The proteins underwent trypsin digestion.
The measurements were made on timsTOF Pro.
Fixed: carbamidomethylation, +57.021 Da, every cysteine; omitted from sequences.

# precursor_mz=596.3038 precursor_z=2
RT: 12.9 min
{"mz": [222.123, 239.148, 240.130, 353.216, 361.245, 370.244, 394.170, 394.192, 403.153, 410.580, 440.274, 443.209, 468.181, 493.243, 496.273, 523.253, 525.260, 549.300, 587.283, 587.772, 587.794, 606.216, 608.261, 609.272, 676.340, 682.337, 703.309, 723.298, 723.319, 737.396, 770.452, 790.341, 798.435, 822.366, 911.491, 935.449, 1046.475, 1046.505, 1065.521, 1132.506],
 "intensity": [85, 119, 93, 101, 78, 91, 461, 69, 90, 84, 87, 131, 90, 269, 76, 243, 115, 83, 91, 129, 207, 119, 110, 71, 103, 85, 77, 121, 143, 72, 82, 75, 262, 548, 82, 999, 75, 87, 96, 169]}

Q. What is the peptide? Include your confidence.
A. KQLVDDVCSK
Estimated confidence: 99%

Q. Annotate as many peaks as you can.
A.
239.148 b2-H2O
353.216 b3-NH3
370.244 b3
493.243 y4
523.253 b9++
587.794 precursor-NH3++
682.337 b6-NH3
723.298 y6
798.435 b7
822.366 y7
935.449 y8
1046.475 y9-NH3